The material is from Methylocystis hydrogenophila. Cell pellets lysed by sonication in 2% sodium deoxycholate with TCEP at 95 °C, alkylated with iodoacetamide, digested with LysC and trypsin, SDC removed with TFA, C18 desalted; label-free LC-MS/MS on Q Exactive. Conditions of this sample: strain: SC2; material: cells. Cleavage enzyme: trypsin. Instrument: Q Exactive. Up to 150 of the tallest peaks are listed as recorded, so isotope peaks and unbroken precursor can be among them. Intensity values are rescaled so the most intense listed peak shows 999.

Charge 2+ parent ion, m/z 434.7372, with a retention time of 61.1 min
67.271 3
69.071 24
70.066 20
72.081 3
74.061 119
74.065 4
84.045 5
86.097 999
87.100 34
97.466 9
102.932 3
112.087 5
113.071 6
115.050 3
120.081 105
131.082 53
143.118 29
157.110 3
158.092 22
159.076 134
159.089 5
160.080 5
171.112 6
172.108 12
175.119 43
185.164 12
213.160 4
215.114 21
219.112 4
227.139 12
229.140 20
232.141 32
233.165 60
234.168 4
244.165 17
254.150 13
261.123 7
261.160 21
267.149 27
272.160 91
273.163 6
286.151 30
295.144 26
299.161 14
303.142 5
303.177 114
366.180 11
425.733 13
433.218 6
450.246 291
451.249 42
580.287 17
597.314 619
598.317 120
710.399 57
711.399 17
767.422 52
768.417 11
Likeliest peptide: TGIFFAGR
Conf.: almost certain, 99%
PTMs: none
Elemental formula: C41H61N11O10
Theoretical neutral mass: 867.4603 Da
Share of listed intensity explained: 95%
Precursor neutral mass: 867.460 Da
Peak identities:
m/z 175.119: y1
m/z 232.141: y2
m/z 303.177: y3
m/z 450.246: y4
m/z 597.314: y5
m/z 299.161: y5^2
m/z 710.399: y6
m/z 767.422: y7
m/z 159.076: b2
m/z 272.160: b3
m/z 157.110: y1-H2O
m/z 158.092: y1-NH3
m/z 215.114: y2-NH3
m/z 286.151: y3-NH3
m/z 580.287: y5-NH3
m/z 254.150: b3-H2O
m/z 74.061: a1
m/z 131.082: a2
m/z 244.165: a3
m/z 425.733: precursor-H2O^2
m/z 143.118: internal-GI-CO
m/z 171.112: internal-GI
m/z 219.112: internal-FA
m/z 233.165: internal-IF-CO
m/z 261.160: internal-IF
m/z 267.149: internal-FF-CO
m/z 295.144: internal-FF
m/z 366.180: internal-FFA
m/z 86.097: Imm-L/I
m/z 112.087: Imm-R-NH3
m/z 120.081: Imm-F
m/z 87.100: Imm-L/I M+1
m/z 160.080: b2 M+1
m/z 234.168: internal-IF-CO M+1
m/z 273.163: b3 M+1
m/z 451.249: y4 M+1
m/z 598.317: y5 M+1
m/z 711.399: y6 M+1